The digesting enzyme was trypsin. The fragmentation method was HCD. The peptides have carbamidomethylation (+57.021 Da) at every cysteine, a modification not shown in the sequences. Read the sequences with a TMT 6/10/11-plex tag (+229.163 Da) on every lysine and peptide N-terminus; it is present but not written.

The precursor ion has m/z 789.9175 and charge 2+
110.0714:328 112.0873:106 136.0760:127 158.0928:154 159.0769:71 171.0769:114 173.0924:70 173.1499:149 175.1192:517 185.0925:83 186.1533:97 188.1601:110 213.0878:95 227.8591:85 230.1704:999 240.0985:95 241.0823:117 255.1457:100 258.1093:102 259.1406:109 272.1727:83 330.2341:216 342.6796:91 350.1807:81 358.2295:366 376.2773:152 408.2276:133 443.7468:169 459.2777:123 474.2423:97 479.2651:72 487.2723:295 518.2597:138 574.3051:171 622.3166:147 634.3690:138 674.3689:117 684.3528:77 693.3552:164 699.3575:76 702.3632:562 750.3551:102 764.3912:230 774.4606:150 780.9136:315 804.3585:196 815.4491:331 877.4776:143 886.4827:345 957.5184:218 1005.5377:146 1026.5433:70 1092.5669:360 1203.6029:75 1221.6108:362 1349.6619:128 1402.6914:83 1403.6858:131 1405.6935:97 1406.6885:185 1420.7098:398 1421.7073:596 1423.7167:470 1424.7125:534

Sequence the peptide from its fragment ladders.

Charge 2+ and m/z 789.9175 put the neutral mass of the precursor at 1577.820 Da.

y ions in order from the C-terminus, measured from water plus a proton (19.018):
y1 175.1192: +156.1014 = R
y? 622.3166: +447.1974 = an unread stretch
y? 693.3552: +71.0386 = A
y? 764.3912: +71.0360 = A
y? 877.4776: +113.0864 = L/I
y? 1005.5377: +128.0601 = Q
y? 1092.5669: +87.0292 = S
y? 1221.6108: +129.0439 = E
Step from the last y ion to MH+: 357.22 = Q with the terminal +229.16

Series: b; read from: N-terminus; start: a proton (1.007):
b1 358.2295: +357.2222 = Q with the terminal +229.16
b2 487.2723: +129.0428 = E
b3 574.3051: +87.0328 = S
b4 702.3632: +128.0581 = Q
b5 815.4491: +113.0859 = L/I
b6 886.4827: +71.0336 = A
b7 957.5184: +71.0357 = A

Reading, N- to C-terminus: QESQLAA[447.1974 Da]R (unresolved stretches are given as masses). I and L are not distinguished.

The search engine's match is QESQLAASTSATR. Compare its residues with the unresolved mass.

447.1974: STSAT, 447.197 by calculation
Calculated mass 1577.821 Da; observed 1577.820 Da.

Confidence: 99%
Annotation: 112.0873 imm. R-17, 158.0928 y1-17, 159.0769 int. AS, 173.0924 int. AT, 175.1192 y1, 230.1704 tag ion, 259.1406 y2-17, 330.2341 a1, 358.2295 b1, 459.2777 a2, 487.2723 b2, 518.2597 y5-17, 574.3051 b3, 622.3166 y6, 674.3689 a4, 684.3528 b4-18, 693.3552 y7, 702.3632 b4, 764.3912 y8, 780.9136 p-18^2, 815.4491 b5, 877.4776 y9, 886.4827 b6, 957.5184 b7, 1005.5377 y10, 1026.5433 b8-18, 1092.5669 y11, 1203.6029 y12-18, 1221.6108 y12